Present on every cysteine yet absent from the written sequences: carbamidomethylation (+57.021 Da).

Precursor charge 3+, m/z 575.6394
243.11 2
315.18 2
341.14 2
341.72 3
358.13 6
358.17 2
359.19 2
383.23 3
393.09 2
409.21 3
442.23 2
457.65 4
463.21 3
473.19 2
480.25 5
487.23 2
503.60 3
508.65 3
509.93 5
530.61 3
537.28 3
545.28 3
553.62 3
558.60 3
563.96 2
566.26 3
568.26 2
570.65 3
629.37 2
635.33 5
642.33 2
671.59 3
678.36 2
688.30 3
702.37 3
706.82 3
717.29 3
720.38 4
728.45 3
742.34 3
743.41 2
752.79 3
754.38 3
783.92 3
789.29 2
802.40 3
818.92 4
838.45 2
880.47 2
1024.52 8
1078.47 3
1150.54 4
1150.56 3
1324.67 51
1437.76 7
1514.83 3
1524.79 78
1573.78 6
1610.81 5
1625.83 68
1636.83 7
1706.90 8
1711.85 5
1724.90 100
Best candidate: VTSLGKDWHRPCLR
Estimated probability: 0.99
Other possibilities: -
Mods: only the fixed ones
Theoretical neutral mass: 1723.8940 Da
Precursor error: +1.3 ppm
Explained intensity: 66%
Bond coverage: 7 of 13
Protein: Cysteine-rich protein 2 (CRIP2, P52943)
Taxon: Homo sapiens
Stretches of unproven order: G5-W8, P11-R14
Fragment matches: 359.19 -> TSLG internal, 383.23 -> b4-H2O, 487.23 -> GKDW internal, 545.28 -> y4, 754.38 -> y12-NH3^2, 838.45 -> y6, 1024.52 -> b9, 1324.67 -> y10, 1437.76 -> y11, 1524.79 -> y12, 1625.83 -> y13, 1724.90 -> precursor

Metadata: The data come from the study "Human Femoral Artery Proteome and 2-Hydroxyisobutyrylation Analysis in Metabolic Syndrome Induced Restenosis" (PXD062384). The sample was taken from Homo sapiens. Enzyme: trypsin. Mass spectrometer: timsTOF Pro. Fragments with a clear isotope pattern were recalculated as singly charged ions.